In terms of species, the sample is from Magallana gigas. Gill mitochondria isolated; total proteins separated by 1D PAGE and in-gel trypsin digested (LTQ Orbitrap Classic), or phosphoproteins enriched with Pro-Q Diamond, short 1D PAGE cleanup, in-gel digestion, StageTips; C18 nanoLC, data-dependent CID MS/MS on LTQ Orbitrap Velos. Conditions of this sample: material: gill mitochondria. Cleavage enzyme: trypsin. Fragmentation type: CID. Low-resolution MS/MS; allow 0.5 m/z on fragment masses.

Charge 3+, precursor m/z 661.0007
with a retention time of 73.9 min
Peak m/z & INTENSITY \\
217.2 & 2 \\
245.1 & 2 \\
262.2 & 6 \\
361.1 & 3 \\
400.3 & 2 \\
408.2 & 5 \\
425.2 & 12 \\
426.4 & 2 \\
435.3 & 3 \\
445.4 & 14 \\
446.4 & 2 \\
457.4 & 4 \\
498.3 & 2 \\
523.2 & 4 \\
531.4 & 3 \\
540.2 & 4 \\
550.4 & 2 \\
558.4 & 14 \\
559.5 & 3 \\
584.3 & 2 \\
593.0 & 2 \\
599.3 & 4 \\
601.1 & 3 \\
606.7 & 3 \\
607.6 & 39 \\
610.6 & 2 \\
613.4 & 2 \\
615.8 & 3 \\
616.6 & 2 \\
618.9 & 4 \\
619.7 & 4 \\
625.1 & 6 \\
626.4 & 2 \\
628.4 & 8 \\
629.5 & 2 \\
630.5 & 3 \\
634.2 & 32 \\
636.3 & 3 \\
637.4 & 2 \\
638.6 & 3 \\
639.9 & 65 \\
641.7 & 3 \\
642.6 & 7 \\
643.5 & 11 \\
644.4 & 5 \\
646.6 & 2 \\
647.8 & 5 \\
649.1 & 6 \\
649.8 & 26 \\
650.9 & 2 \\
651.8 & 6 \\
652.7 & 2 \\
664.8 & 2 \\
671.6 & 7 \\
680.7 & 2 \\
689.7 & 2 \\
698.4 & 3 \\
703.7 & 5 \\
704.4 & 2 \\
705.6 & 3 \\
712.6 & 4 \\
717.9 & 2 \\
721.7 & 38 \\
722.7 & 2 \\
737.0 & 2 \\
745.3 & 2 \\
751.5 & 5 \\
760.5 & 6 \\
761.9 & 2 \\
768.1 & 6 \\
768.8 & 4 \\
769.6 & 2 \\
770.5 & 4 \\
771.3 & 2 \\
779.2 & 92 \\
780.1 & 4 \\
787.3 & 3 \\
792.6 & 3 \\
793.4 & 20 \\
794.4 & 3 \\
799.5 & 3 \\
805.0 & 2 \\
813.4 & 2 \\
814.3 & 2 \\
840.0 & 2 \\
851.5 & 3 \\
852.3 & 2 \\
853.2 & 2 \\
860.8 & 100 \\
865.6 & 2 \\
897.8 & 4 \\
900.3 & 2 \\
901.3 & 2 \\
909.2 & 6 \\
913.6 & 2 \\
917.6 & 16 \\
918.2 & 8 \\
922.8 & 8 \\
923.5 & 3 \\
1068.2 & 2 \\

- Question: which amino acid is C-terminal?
  It is lysine (K).

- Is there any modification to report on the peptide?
  Yes. Mods: oxidation on M1.

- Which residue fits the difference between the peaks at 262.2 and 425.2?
  That is a gap of 163.0, so it matches tyrosine (Y) (residue mass 163.1).

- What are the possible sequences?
  M[+15.9949]NYDLDNWNKLIGQLK, 0.99

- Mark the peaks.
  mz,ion
245.1,b(2)-NH3
262.2,b(2)
408.2,b(3)-NH3
425.2,b(3)
426.4,b(3) M+1
445.4,y(4)
446.4,y(4) M+1
457.4,y(8)++
523.2,b(4)-NH3
540.2,b(4)
550.4,y(9)++
558.4,y(5)
559.5,y(5) M+1
607.6,y(10)++
636.3,b(5)-NH3
721.7,y(12)++
779.2,y(13)++
860.8,y(14)++
913.6,y(8)
917.6,y(15)++

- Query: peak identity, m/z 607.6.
  Identity of m/z 607.6: y(10)++ - the last 10 residues (NWNKLIGQLK), charge 2+.

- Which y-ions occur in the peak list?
  y4, y5, y8, y9, y10, y12, y13, y14 and y15.

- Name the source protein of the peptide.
  Aminopeptidase N (A0A8W8MFB7), residues 2466 to 2481; it is shared, with other genes numbering 1.

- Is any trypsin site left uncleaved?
  1: after K10.